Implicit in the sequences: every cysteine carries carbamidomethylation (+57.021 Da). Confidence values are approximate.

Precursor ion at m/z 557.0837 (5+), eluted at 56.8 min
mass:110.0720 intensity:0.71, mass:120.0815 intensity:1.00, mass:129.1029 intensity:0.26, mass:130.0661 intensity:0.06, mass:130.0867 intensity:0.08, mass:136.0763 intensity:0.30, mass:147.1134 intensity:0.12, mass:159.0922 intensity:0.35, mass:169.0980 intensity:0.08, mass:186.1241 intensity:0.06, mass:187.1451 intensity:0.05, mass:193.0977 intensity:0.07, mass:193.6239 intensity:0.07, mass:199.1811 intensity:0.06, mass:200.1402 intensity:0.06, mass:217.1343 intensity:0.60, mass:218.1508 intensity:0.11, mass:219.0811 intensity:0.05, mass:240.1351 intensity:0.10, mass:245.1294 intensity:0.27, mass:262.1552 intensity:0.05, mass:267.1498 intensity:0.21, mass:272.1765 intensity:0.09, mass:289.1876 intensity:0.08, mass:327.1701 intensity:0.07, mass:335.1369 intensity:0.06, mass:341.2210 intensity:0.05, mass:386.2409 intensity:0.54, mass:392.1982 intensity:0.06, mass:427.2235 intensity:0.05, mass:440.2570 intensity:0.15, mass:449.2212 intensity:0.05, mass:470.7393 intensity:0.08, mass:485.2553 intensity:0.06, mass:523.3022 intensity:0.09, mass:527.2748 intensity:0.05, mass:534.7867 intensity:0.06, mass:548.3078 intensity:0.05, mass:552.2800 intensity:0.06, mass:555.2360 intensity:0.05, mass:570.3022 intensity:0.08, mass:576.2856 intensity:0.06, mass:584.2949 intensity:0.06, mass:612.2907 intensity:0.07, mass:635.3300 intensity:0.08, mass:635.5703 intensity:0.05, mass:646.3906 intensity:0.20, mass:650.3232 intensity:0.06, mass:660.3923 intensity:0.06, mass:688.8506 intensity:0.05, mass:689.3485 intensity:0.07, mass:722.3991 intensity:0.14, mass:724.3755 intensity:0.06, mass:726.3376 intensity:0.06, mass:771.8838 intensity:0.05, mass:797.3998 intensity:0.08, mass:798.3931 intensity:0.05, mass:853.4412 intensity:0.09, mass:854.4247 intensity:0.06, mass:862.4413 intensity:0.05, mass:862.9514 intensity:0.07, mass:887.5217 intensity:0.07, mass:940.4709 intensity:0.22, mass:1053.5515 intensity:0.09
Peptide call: PFFGYNFGKYLAHWLSMAQHPAAK
Probability: 99%
Mods: none
Chemical formula: C135H185N33O30S
Intensity explained: 77%
Bond coverage: 18 of 23
Organism: Homo sapiens
Matched peaks:
147.1134,y1
218.1508,y2
289.1876,y3
386.2409,y4
193.6239,y4^2
523.3022,y5
262.1552,y5^2
722.3991,y7
853.4412,y8
427.2235,y8^2
940.4709,y9
470.7393,y9^2
1053.5515,y10
527.2748,y10^2
688.8506,y12^2
724.3755,y13^2
862.4413,y15^2
797.3998,y21^3
245.1294,b2
392.1982,b3
449.2212,b4
612.2907,b5
726.3376,b6
771.8838,b13^2
129.1029,y1-H2O
130.0867,y1-NH3
200.1402,y2-H2O
217.1343,a2
169.0980,int(PA)
186.1241,int(GK)
219.0811,int(SM)
240.1351,int(PAA)
335.1369,int(GYN)
485.2553,int(YLAH)
110.0720,immonium H
120.0815,immonium F
136.0763,immonium Y
159.0922,immonium W
689.3485,y12^2 iso1

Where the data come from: Sample organism: Homo sapiens. enzyme=trypsin. Run on Q Exactive, fragmented with HCD.